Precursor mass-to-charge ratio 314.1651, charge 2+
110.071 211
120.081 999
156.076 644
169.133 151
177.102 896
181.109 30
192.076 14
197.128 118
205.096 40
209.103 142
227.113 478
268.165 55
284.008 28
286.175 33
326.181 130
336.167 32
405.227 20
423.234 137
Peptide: GFPVAH
Reliability: probable
Molecular formula: C30H42N8O7
Calculated mass: 626.3176 Da
Error: -3.2 ppm
Explained intensity: 96%
Organism: Homo sapiens
Precursor neutral mass: 626.316 Da
Residues whose order the peaks leave open: G1-F2
Annotation: 110.07 is imm(H) | 120.08 is imm(F) | 156.08 is y1 | 169.13 is PV-CO internal | 177.10 is a2 | 197.13 is PV internal | 205.10 is b2 | 209.10 is y2-H2O | 227.11 is y2 | 268.17 is PVA internal | 326.18 is y3 | 423.23 is y4

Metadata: This sample is of Homo sapiens origin. For these spectra the fragmentation method was HCD.